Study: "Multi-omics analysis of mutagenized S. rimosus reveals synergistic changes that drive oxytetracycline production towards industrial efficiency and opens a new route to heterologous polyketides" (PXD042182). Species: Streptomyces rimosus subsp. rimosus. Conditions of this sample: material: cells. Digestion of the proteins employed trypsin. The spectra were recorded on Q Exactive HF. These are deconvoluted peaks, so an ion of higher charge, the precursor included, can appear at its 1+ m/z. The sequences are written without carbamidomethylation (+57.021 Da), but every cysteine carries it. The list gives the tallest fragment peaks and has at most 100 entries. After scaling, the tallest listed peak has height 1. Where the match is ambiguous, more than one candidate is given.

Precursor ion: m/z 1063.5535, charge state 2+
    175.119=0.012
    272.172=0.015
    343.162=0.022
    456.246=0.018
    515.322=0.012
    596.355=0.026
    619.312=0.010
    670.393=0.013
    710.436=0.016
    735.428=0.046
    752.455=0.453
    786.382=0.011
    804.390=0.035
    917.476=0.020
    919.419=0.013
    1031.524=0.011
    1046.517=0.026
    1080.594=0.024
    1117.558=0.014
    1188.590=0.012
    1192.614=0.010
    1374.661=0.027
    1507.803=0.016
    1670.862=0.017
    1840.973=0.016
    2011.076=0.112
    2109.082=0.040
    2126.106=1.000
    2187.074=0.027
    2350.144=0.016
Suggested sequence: DAVGLYGGAIEAAADPQVRPR (near certain, 99%)
Elemental formula: C92H148N28O30
Explained intensity: 92%
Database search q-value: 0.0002
Protein match: 27 kDa antigen Cfp30B (SRIMR7_36310, A0ABY3ZE21)
Precursor neutral mass: 2125.092 Da
Order not fixed by the main ion series: A2-V3, G7-A9, A14-D15, P16-R19
Assignments: prec = 2126.106; y(6) = 752.455; y(20) = 2011.076; y(6)-NH3 = 735.428; b(9) = 804.390; b(15) = 1374.661; b(11) = 1046.517; y(10) = 1080.594; b(4) = 343.162; b(10) = 917.476; b(5) = 456.246; y(16) = 1670.862; y(15) = 1507.803; y(18) = 1840.973; y(2) = 272.172; b(12) = 1117.558; b(13) = 1188.590; y(1) = 175.119; b(9)-H2O = 786.382; b(6) = 619.312; y(11)-NH3 = 1192.614